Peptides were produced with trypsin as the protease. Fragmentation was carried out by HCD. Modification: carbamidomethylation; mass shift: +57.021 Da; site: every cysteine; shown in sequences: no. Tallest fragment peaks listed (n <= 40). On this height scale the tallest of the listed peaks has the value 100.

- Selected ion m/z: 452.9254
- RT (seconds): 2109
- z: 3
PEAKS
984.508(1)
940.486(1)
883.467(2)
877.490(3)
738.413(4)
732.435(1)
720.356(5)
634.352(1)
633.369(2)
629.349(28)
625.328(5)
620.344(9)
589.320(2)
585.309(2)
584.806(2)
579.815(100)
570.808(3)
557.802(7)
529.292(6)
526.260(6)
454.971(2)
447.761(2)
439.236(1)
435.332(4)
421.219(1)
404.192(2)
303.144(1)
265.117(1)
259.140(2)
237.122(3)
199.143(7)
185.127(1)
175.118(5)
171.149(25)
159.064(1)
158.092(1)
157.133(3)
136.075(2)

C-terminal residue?
Arginine (R)

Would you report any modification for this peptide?
No modifications to list.

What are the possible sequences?
VVTYRIVSYTR
Conf.: 99%

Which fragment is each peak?
- 175.118: y1
- 526.260: y4
- 625.328: y5
- 738.413: y6
- 447.761: y7^2
- 529.292: y8^2
- 579.815: y9^2
- 629.349: y10^2
- 199.143: b2
- 732.435: b6
- 158.092: y1-NH3
- 259.140: y2-NH3
- 421.219: y3-H2O
- 877.490: y7-NH3
- 570.808: y9-H2O^2
- 620.344: y10-H2O^2
- 171.149: a2
- 237.122: internal-TY-CO
- 265.117: internal-TY
- 136.075: Imm-Y